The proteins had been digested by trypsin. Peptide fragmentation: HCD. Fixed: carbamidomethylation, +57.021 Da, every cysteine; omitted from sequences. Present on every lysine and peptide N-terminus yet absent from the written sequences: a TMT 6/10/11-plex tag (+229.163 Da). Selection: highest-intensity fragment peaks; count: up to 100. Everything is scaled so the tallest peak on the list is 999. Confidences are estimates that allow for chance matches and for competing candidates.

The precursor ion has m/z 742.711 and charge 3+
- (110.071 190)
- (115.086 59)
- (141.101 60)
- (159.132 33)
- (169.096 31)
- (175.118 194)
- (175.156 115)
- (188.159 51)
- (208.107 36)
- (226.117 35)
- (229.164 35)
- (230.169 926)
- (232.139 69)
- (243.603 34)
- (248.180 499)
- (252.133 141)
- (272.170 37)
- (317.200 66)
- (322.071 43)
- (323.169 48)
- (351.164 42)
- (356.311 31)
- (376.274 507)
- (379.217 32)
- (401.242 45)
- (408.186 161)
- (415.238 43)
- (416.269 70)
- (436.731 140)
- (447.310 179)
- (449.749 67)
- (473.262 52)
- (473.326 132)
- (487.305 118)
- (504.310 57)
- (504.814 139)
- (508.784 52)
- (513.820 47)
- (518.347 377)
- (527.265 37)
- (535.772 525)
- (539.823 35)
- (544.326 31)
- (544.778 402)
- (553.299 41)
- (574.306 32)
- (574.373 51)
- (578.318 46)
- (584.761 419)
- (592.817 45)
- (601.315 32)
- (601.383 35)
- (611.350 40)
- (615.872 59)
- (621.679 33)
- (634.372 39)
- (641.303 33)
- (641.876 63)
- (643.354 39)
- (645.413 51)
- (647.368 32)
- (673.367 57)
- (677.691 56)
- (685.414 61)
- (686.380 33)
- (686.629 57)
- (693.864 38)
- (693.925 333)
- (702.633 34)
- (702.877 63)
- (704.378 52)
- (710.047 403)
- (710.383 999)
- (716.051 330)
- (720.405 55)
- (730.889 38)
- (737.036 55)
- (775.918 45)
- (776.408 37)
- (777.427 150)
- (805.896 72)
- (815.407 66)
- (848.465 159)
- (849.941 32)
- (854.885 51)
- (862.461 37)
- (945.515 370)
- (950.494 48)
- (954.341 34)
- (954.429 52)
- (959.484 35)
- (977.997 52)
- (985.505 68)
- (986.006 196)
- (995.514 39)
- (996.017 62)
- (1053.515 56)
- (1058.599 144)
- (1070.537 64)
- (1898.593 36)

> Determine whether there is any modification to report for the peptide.
Yes, as follows: phosphorylation on S7.

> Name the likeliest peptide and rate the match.
* SVAGERS(+79.97)GDLPAGSDAAK (very high)

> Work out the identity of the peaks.
y1 376.274
y2 447.310
y3 518.347
y5 720.405
y6 777.427
y7 848.465
y8 945.515
y8²⁺ 473.262
y9 1058.599
b1 317.200
b2 416.269
b3 487.305
b4 544.326
b5 673.367
b6²⁺ 415.238
b9²⁺ 584.761
b10²⁺ 641.303
b15²⁺ 854.885
b7-H3PO4²⁺ 449.749
b9-H3PO4 1070.537
b9-H3PO4²⁺ 535.772
b15-H3PO4²⁺ 805.896
precursor-H3PO4³⁺ 710.047
precursor-NH3³⁺ 737.036
int. PAG 226.117
intact tag 230.169
precursor-H3PO4³⁺ isotope 710.383

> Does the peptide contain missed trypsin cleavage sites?
1: after R6.

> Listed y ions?
y1, y2, y3, y5, y6, y7, y8 and y9.

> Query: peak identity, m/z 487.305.
m/z 487.305 is labelled b3, which refers to the first 3 residues (SVA), charge 1+.